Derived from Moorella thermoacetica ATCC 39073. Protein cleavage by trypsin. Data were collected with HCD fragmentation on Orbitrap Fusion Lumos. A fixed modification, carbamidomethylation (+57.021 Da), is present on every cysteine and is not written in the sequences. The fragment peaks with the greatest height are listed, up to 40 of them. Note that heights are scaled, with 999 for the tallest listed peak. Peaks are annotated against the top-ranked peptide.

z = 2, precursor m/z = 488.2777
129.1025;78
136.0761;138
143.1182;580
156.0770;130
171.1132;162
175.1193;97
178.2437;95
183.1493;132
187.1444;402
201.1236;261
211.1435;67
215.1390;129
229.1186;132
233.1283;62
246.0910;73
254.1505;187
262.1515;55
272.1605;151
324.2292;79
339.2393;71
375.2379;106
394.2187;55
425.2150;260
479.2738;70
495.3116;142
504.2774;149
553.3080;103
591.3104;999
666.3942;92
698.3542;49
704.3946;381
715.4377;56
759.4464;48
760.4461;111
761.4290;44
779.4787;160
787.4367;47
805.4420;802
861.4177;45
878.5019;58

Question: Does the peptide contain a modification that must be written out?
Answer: No modification to report.

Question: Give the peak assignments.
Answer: 175.12 -> y1 +R | 262.15 -> y2 +S | 375.24 -> y3 +L | 504.28 -> y4 +E | 591.31 -> y5 +S | 704.39 -> y6 +L | 805.44 -> y7 +T | 171.11 -> b2 +GI | 272.16 -> b3 +T | 787.44 -> y7-H2O | 394.22 -> y7-H2O++ | 254.15 -> b3-H2O | 143.12 -> a2 | 479.27 -> precursor-H2O++ | 187.14 -> internal IT-CO | 201.12 -> internal LS | 215.14 -> internal IT

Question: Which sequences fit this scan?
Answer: {"GITLSELSR": "secure, 99%"}

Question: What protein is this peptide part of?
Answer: Transcriptional regulator, XRE family (Moth_1627, Q2RI10), residues 85 to 93; the same sequence is also encoded elsewhere (other genes: 1).